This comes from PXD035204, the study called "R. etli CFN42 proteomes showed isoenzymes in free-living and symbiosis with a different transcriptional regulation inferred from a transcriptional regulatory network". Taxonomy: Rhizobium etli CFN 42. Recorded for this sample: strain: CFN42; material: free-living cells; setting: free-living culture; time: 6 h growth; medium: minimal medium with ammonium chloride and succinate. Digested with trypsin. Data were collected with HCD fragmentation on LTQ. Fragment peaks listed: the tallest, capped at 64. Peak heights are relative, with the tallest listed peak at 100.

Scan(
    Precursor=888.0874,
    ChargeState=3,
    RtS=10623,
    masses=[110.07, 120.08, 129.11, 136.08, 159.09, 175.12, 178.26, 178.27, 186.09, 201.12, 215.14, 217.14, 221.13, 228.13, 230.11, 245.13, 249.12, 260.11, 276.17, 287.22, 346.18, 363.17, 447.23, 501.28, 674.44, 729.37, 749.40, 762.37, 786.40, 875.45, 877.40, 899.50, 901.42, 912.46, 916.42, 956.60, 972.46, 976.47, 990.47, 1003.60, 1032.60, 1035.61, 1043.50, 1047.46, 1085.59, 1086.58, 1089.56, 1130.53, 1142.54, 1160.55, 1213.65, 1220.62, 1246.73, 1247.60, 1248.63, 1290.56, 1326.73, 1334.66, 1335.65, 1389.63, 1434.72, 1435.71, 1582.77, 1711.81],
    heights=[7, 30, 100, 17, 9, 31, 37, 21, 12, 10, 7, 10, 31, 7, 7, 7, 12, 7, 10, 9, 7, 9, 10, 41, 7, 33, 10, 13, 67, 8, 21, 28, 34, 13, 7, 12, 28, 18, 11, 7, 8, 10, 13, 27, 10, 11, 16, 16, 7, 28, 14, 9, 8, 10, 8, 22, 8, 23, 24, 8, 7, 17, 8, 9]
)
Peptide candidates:
#1 MITGAAQMDGAILVC(cam)SAADGPMPQTR - almost certain
Calculated mass: 2661.2383 Da
Error: +0.8 ppm
Backbone bonds with an ion: 15 of 25
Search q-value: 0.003
Peptide ends: one end was not made by the enzyme
Ion assignments: 786.40 = y7 | 501.28 = y4 | 901.42 = y8 | 729.37 = y6 | 175.12 = y1 | 1160.55 = b12 | 972.46 = y9 | 1047.46 = b11 | 1290.56 = y12 | 1130.53 = y11 | 1043.50 = y10 | 276.17 = y2 | 217.14 = a2 | 1389.63 = y13 | 1142.54 = b12-H2O | 230.11 = int TGA | 346.18 = b3 | 245.13 = b2